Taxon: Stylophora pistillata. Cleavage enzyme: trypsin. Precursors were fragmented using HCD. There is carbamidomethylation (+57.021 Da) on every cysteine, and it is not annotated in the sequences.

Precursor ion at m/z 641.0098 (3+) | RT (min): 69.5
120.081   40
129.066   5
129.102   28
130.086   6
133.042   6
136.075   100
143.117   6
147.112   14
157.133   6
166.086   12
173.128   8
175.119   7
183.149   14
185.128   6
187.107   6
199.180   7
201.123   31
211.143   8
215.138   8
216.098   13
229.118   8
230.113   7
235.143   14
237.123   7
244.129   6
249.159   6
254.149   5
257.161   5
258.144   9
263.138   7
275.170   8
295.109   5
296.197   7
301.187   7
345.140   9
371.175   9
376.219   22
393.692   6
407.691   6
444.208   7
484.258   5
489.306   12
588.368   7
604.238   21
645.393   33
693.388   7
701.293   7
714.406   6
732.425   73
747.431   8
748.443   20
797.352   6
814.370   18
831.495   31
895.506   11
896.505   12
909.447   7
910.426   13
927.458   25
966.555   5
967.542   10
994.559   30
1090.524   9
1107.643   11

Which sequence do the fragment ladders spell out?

The precursor m/z of 641.0098 at charge 3+ translates to a neutral mass of 1920.008 Da.

y series (read from the C-terminus; start 19.018, water plus a proton):
y1 147.112: +128.094 = K
y2 275.170: +128.058 = Q
y3 376.219: +101.049 = T
y4 489.306: +113.087 = L/I
y5 588.368: +99.062 = V
y6 645.393: +57.025 = G
y7 732.425: +87.032 = S
y8 831.495: +99.070 = V
y9 994.559: +163.064 = Y
y10 1107.643: +113.084 = L/I
Taking the last y ion from MH+ leaves 813.37 = a gap, left open

b series read N-terminus first; origin at a proton (1.007):
b2 216.098: +215.091 = maybe N + T, or Q + S; order not shown
b3 345.140: +129.042 = E
b4 444.208: +99.068 = V
b5 604.238: +160.030 = C(+57.02)
b6 701.293: +97.055 = P
b7 814.370: +113.077 = L/I
b8 927.458: +113.088 = L/I
b9 1090.524: +163.066 = Y

Reading, N- to C-terminus: (215.091 Da)EVCPLLYVSGVLTQK (unresolved stretches are given as masses). L is written for L/I.

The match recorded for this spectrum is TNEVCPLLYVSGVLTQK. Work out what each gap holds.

215.091 = TN (calculated 215.091)
Its calculated mass is 1920.003 Da, and the precursor gives 1920.008.

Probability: 99%
Peak annotations: 136.075 (Y immonium); 732.425 (y7); 645.393 (y6); 831.495 (y8); 201.123 (int EV-CO); 994.559 (y9); 129.102 (y1-H2O); 927.458 (b8); 376.219 (y3); 604.238 (b5); 814.370 (b7); 235.143 (int YV-CO); 147.112 (y1); 183.149 (int PL-CO); 216.098 (b2); 910.426 (b8-NH3); 489.306 (y4); 1107.643 (y10); 1090.524 (b9); 258.144 (y2-NH3); 371.175 (int CPL); 345.140 (b3); 229.118 (int EV); 211.143 (int PL); 275.170 (y2); 215.138 (int LT); 701.293 (b6); 263.138 (int YV); 230.113 (int TQ); 588.368 (y5); 444.208 (b4); 909.447 (b8-H2O); 714.406 (y7-H2O); 130.086 (y1-NH3); 187.107 (int VS); 797.352 (b7-NH3); 133.042 (C(cam) immonium); 244.129 (int VSG); 484.258 (int CPLL); 257.161 (y2-H2O)